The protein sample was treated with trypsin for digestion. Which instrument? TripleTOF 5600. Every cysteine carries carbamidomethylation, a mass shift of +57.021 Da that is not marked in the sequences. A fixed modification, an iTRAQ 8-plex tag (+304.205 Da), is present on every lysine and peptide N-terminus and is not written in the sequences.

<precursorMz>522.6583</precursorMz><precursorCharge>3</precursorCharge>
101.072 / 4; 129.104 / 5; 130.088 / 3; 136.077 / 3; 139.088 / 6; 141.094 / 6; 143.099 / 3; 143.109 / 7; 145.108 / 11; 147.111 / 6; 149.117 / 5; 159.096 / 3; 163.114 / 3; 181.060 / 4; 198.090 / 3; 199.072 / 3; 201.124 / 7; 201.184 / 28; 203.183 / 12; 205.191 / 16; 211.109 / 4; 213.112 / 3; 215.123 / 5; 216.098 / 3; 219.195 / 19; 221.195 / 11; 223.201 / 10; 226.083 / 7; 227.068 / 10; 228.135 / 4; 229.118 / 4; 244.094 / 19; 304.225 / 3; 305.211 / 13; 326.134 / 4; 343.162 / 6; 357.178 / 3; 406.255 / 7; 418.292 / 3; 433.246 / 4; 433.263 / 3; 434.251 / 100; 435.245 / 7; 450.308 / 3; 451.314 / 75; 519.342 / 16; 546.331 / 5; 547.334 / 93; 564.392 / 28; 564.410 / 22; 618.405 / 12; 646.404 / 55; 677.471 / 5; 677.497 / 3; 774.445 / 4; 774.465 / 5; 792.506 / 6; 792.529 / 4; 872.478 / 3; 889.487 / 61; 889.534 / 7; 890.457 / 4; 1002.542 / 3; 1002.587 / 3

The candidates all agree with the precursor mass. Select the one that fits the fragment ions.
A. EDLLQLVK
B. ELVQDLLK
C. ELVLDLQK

B, i.e. ELVQDLLK.

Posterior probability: 0.99
Assigned peaks: 201.124 int DL-CO | 228.135 int VQ | 229.118 int DL | 305.211 tag ion | 406.255 a1 | 434.251 b1 | 451.314 y1 | 519.342 a2 | 547.334 b2 | 564.410 y2 | 618.405 a3 | 646.404 b3 | 677.471 y3 | 774.465 b4 | 792.506 y4 | 872.478 b5-NH3 | 889.487 b5 | 1002.587 b6